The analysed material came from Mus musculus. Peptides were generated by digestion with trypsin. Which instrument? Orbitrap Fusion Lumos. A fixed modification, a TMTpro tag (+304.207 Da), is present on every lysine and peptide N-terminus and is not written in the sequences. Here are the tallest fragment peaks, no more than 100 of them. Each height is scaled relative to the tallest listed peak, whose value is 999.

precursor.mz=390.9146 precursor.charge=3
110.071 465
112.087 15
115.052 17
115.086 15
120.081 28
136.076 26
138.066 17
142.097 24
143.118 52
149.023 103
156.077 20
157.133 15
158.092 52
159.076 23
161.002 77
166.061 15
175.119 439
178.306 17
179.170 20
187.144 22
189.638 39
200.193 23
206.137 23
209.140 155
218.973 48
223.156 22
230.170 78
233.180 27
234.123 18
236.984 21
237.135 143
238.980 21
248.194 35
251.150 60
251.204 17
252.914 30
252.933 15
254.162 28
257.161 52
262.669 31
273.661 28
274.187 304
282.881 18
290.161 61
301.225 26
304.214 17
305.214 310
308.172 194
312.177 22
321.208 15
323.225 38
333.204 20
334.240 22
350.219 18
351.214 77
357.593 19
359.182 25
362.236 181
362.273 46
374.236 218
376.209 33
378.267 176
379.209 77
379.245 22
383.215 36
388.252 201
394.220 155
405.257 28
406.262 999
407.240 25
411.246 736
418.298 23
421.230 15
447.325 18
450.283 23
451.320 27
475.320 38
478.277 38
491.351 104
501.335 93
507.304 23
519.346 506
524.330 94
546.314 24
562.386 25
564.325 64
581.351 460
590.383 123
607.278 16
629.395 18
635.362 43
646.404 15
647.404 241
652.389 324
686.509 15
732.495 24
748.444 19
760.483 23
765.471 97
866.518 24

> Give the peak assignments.
- 175.119: y1 +R
- 274.187: y2 +V
- 411.246: y3 +H
- 524.330: y4 +L
- 262.669: y4(2+)
- 581.351: y5 +G
- 652.389: y6 +A
- 765.471: y7 +L
- 406.262: b1 +T
- 519.346: b2 +L
- 590.383: b3 +A
- 647.404: b4 +G
- 760.483: b5 +L
- 158.092: y1-NH3
- 257.161: y2-NH3
- 394.220: y3-NH3
- 507.304: y4-NH3
- 564.325: y5-NH3
- 635.362: y6-NH3
- 748.444: y7-NH3
- 501.335: b2-H2O
- 629.395: b4-H2O
- 378.267: a1
- 491.351: a2
- 562.386: a3
- 732.495: a5
- 209.140: internal HV-CO
- 223.156: internal LH-CO
- 237.135: internal HV
- 251.150: internal LH
- 308.172: internal GLH
- 350.219: internal LHV
- 379.209: internal AGLH
- 407.240: internal GLHV
- 110.071: immonium H
- 112.087: immonium R-NH3
- 305.214: cleaved tag

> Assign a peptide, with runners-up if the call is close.
  TLAGLHVR	99%